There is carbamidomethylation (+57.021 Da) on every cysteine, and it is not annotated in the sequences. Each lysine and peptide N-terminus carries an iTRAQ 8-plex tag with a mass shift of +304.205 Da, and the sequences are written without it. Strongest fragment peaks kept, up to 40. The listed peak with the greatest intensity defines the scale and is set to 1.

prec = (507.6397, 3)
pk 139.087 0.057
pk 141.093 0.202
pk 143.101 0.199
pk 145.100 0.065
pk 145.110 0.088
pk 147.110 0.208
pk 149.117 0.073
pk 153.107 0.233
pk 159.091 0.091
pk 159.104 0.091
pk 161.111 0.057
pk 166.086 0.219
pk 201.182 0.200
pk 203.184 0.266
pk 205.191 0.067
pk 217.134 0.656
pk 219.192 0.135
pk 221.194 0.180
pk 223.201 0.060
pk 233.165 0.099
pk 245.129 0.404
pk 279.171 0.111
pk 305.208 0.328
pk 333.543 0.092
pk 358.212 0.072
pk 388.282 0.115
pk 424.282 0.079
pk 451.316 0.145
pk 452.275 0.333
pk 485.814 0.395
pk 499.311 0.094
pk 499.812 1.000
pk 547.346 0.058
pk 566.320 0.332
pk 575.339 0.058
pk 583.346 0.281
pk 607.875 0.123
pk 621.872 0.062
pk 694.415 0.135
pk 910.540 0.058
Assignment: FNKPFLF
Confidence in the match: good
PTMs: only the fixed ones
Formula: C62[13C]14H113N15[15N]2O15
Source protein: Alpha-1-antitrypsin (SERPINA1, P50447)
Position in protein: 393-399
Taxon: Sus scrofa
Observed mass: 1519.897 Da
Peptide ends: one end was not made by the enzyme
Order taken from the database: P4-F5
Marked peaks: [(166.086, "y1+ +F"), (279.171, "y2+ +L"), (452.275, "b1+ +F"), (566.320, "b2+ +N"), (499.812, "b3++ +K"), (621.872, "b5++ +PF"), (424.282, "a1+"), (358.212, "internal PFL")]

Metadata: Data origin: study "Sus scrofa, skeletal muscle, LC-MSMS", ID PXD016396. organism=Sus scrofa domesticus. Sample details: run type: fraction series; strain: Duroc x Landrace x Large White crossbred; material: longissimus dorsi skeletal muscle; multiplexed diets: control (1.31% lysine), lysine deficiency (0.83% lysine), lysine rescue, pooled reference; fraction: 12. The protease used was trypsin. Instrument: Orbitrap Fusion; fragmentation: HCD.